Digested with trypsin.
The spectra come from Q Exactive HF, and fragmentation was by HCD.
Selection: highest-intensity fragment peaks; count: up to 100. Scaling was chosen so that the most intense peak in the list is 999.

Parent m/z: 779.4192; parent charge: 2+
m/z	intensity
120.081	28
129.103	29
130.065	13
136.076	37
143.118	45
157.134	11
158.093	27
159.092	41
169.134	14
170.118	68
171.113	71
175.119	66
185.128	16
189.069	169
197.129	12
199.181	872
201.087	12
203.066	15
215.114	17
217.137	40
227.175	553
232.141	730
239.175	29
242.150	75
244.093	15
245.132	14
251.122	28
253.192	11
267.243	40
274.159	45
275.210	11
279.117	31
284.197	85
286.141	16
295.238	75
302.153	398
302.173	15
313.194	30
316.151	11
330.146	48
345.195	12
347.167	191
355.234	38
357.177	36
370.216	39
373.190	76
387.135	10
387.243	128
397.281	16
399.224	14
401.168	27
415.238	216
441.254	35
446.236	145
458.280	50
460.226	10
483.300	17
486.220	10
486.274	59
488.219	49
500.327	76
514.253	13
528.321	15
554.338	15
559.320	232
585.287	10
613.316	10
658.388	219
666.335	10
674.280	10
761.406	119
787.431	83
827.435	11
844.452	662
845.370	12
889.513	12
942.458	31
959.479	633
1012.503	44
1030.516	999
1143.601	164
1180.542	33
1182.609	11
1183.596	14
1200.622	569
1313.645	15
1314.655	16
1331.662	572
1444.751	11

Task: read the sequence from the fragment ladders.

The precursor at m/z 779.4192, charge 2+, has a neutral mass of 1556.824 Da.

Reading the y ions from the C-terminus, with water plus a proton (19.018) as the start:
y1 175.119: +156.101 = R
y2 232.141: +57.022 = G
y3 347.167: +115.026 = D
y4 446.236: +99.069 = V
y5 559.320: +113.084 = L/I
y6 658.388: +99.068 = V
y7 787.431: +129.043 = E
y8 844.452: +57.021 = G
y9 959.479: +115.027 = D
y10 1030.516: +71.037 = A
y11 1143.601: +113.085 = L/I
y12 1200.622: +57.021 = G
y13 1331.662: +131.040 = M
y14 1444.751: +113.089 = L/I
Delta mass, final y ion to intact peptide (MH+): 113.08 = L/I

b ions in order from the N-terminus, measured from a proton (1.007):
b2 227.175: +226.168 = a mass that would fit L/I + L/I
b4 415.238: +188.063 = a gap, perhaps G + M, or S + T
b5 528.321: +113.083 = L/I

The match is the peptide LIMGLADGEVLVDGR. Its calculated mass is 1556.823 Da. Note that the steps do not separate L from I.

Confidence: confident
Annotation:
  143.12 GL-CO internal
  157.13 LA-CO internal
  158.09 y1-NH3
  171.11 GL internal
  175.12 y1
  185.13 LA internal
  189.07 MG internal
  199.18 a2
  215.11 y2-NH3
  217.14 IM-CO internal
  227.18 b2
  232.14 y2
  242.15 GLA internal
  244.09 ADG internal
  245.13 IM internal
  286.14 GEV internal
  302.15 IMG internal
  347.17 y3
  357.18 GLAD internal
  373.19 MGLA internal
  387.24 a4
  399.22 GEVL internal
  401.17 DGEV internal
  415.24 b4
  446.24 y4
  500.33 a5
  528.32 b5
  559.32 y5
  658.39 y6
  666.34 y13++
  787.43 y7
  844.45 y8
  942.46 y9-NH3
  959.48 y9
  1012.50 y10-H2O
  1030.52 y10
  1143.60 y11
  1182.61 y12-H2O
  1183.60 y12-NH3
  1200.62 y12
  1313.65 y13-H2O
  1314.66 y13-H2O iso1
  1331.66 y13
  1444.75 y14